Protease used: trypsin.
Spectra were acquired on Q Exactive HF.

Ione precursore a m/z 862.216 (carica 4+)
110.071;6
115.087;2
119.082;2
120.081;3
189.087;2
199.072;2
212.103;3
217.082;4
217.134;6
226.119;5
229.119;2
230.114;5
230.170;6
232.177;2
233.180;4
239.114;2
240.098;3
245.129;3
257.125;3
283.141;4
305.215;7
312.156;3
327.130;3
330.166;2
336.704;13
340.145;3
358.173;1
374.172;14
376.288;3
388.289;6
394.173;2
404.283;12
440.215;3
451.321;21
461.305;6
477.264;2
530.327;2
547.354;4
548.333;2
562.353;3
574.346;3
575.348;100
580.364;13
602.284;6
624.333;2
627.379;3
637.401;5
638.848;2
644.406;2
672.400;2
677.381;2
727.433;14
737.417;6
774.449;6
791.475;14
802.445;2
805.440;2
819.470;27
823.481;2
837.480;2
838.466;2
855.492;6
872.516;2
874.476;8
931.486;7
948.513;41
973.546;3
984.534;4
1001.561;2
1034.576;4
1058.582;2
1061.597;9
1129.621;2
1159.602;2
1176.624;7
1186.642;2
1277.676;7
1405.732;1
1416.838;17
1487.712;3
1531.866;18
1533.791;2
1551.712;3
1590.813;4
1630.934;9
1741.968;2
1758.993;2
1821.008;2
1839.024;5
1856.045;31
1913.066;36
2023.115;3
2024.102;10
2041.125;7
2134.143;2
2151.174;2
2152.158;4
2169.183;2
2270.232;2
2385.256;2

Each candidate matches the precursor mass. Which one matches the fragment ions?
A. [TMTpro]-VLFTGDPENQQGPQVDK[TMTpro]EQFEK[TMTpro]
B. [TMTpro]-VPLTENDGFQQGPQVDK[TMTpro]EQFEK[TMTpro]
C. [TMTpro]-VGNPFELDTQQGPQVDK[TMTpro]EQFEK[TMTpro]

Answer: C
Number of matched b and y ions: 19 for A, 18 for B and 27 for C.

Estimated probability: 0.99
Labelled peaks: 451.321 (y1) | 580.364 (y2) | 727.433 (y3) | 855.492 (y4) | 984.534 (y5) | 1416.838 (y6) | 1531.866 (y7) | 1630.934 (y8) | 1758.993 (y9) | 1856.045 (y10) | 1913.066 (y11) | 2041.125 (y12) | 2169.183 (y13) | 2270.232 (y14) | 2385.256 (y15) | 404.283 (b1) | 461.305 (b2) | 575.348 (b3) | 672.400 (b4) | 819.470 (b5) | 948.513 (b6) | 1061.597 (b7) | 1176.624 (b8) | 1277.676 (b9) | 1405.732 (b10) | 1533.791 (b11) | 1590.813 (b12) | 562.353 (y2-H2O) | 837.480 (y4-H2O) | 838.466 (y4-NH3) | 1741.968 (y9-NH3) | 1839.024 (y10-NH3) | 2023.115 (y12-H2O) | 2024.102 (y12-NH3) | 2151.174 (y13-H2O) | 2152.158 (y13-NH3) | 802.445 (b5-NH3) | 931.486 (b6-NH3) | 1159.602 (b8-NH3) | 376.288 (a1) | 547.354 (a3) | 644.406 (a4) | 791.475 (a5) | 189.087 (int. DT-CO) | 199.072 (int. DT-H2O) | 212.103 (int. NP) | 217.082 (int. DT) | 217.134 (int. PF-CO) | 226.119 (int. PQ) | 229.119 (int. LD) | 230.114 (int. TQ) | 245.129 (int. PF) | 257.125 (int. QQ) | 283.141 (int. QGP) | 312.156 (int. LDT-H2O) | 330.166 (int. LDT) | 358.173 (int. TQQ) | 374.172 (int. PFE) | 440.215 (int. PQVD) | 602.284 (int. PFELD) | 677.381 (int. DK[TMTpro]E) | 805.440 (int. DK[TMTpro]EQ) | 872.516 (int. PQVDK[TMTpro]) | 1001.561 (int. PQVDK[TMTpro]E) | 120.081 (F immonium) | 305.215 (tag ion)